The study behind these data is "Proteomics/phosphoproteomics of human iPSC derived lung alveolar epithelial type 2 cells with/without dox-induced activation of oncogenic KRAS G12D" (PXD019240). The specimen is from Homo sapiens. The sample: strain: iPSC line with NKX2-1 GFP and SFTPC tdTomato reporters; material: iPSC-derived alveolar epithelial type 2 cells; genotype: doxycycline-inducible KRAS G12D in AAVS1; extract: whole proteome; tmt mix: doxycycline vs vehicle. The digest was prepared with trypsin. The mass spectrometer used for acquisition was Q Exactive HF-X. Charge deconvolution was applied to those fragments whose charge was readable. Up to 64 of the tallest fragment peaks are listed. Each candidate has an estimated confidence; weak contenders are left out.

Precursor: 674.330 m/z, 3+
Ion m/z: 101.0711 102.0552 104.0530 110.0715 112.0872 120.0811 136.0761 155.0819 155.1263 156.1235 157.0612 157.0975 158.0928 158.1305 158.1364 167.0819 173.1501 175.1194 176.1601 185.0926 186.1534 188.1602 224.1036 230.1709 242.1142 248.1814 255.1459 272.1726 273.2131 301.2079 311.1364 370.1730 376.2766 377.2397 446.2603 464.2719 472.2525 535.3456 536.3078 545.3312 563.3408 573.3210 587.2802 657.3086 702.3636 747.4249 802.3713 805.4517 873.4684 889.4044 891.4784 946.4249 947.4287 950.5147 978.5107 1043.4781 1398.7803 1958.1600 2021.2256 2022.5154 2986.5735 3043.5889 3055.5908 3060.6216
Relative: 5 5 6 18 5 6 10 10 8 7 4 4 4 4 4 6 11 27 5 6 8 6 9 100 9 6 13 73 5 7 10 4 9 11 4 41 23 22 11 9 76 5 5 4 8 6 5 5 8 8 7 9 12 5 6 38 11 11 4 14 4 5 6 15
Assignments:
| m/z | ion |
|---|---|
| 101.0711 | imm(Q) |
| 102.0552 | imm(E) |
| 112.0872 | imm(R-NH3) |
| 120.0811 | imm(F) |
| 155.0819 | int(PG) |
| 157.0975 | int(PS-CO) |
| 158.0928 | y1-NH3 |
| 167.0819 | int(PS-H2O) |
| 175.1194 | y1 |
| 185.0926 | int(PS) |
| 224.1036 | int(PSG-H2O) |
| 230.1709 | intact tag |
| 242.1142 | int(PSG) |
| 255.1459 | y2-NH3 |
| 272.1726 | y2 |
| 370.1730 | int(PGSQ) |
| 377.2397 | b1 |
| 446.2603 | b2-H2O |
| 464.2719 | b2 |
| 472.2525 | y4 |
| 535.3456 | a3 |
| 545.3312 | b3-H2O |
| 563.3408 | b3 |
| 587.2802 | y5 |
| 747.4249 | b5 |
| 802.3713 | y7 |
| 873.4684 | b7-H2O |
| 889.4044 | y8 |
| 891.4784 | b7 |
| 946.4249 | y9 |
| 950.5147 | a8 |
| 978.5107 | b8 |
| 1043.4781 | y10 |
Assignment: (tmt)-FSVPSGSSPGSQSDAEPR
Conf.: 0.99
Modifications: a TMT 6/10/11-plex tag on the N-terminus; Chemical formula: C82[13C]4H134N23[15N]O32; Calculated mass: 2019.9701 Da; Matched intensity: 70%; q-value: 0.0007; Source protein: Centrosomal protein of 192 kDa (CEP192, Q8TEP8); Neutral mass: 2019.968 Da